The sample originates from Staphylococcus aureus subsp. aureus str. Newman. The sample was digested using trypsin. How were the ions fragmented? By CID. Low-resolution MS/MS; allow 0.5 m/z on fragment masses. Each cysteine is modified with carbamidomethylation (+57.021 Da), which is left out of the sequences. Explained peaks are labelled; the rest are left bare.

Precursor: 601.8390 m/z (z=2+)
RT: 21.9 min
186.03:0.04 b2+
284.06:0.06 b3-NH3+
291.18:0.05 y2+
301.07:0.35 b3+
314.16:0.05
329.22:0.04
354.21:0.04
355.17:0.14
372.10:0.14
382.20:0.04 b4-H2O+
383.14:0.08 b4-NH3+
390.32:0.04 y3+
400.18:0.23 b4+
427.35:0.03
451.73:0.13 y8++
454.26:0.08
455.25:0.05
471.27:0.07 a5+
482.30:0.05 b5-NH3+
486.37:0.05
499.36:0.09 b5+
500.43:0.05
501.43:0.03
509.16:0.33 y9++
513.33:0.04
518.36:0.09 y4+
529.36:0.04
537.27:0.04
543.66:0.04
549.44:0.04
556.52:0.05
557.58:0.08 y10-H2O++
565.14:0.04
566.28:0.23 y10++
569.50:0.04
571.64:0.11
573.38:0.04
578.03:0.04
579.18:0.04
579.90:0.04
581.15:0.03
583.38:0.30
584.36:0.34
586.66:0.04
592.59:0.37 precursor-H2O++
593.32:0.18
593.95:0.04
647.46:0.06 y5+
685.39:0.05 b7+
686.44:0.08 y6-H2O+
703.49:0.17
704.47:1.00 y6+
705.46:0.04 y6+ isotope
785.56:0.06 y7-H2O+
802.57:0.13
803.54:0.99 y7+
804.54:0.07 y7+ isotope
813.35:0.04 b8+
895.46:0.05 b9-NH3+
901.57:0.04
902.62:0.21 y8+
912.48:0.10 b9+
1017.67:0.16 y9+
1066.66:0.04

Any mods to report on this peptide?
Yes, report a heavy SILAC label on K10 and a heavy SILAC label on K11.

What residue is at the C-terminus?
It is lysine (K).

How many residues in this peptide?
Peptide length = 11 residues.

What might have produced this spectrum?
  ANDVVGEQVK[+8.0142]K[+8.0142] [99%]

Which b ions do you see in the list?
b2, b3, b4, b5, b7, b8 and b9.

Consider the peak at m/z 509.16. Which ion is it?
m/z 509.16 = y9++; the last 9 residues (DVVGEQVKK), charge 2+.

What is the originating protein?
Triosephosphate isomerase (tpiA, A6QF83), residues 141 to 151.